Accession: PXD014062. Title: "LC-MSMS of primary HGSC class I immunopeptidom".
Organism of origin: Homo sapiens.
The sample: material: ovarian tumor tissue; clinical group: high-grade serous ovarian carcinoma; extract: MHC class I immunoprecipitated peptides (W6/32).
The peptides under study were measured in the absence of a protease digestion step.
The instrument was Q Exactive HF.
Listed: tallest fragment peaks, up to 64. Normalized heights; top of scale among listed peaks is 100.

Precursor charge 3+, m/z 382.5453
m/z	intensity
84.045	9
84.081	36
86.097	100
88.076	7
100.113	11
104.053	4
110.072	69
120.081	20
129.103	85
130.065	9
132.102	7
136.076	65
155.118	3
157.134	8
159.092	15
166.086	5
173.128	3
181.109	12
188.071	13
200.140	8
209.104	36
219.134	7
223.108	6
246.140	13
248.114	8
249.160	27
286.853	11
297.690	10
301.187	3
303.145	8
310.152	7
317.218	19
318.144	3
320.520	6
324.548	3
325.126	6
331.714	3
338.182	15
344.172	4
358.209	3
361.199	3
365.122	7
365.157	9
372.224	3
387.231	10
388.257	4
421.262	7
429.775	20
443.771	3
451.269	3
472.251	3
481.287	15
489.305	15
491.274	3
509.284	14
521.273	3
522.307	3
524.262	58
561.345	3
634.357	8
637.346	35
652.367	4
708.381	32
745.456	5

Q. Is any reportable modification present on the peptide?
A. Modifications to report: none.

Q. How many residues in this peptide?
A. 9 residues.

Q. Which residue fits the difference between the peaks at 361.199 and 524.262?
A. They sit 163.063 apart, and that matches tyrosine (Y) (residue mass 163.063).

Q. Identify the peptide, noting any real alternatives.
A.
- HATKAIYRW (confidence 99%)

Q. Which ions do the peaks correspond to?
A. 86.097 is Imm-L/I | 110.072 is Imm-H | 136.076 is Imm-Y | 524.262 is y3 | 209.104 is b2 | 84.081 is Imm-K-NH3 | 637.346 is y4 | 708.381 is y5 | 159.092 is Imm-W | 481.287 is a5 | 509.284 is b5 | 246.140 is b5-H2O++ | 181.109 is a2 | 200.140 is int(KA) | 310.152 is b3 | 344.172 is y2-NH3 | 372.224 is int(ATKA) | 361.199 is y2 | 491.274 is b5-H2O | 301.187 is int(ATK)

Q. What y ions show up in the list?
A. y2, y3, y4 and y5.

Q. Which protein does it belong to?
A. Cleavage and polyadenylation specificity factor subunit 3 (CPSF3, Q9UKF6), residues 97 to 105.

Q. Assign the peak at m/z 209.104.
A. The signal at m/z 209.104 corresponds to b2, namely the first 2 residues (HA), charge 1+.

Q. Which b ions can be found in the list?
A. b2, b3 and b5.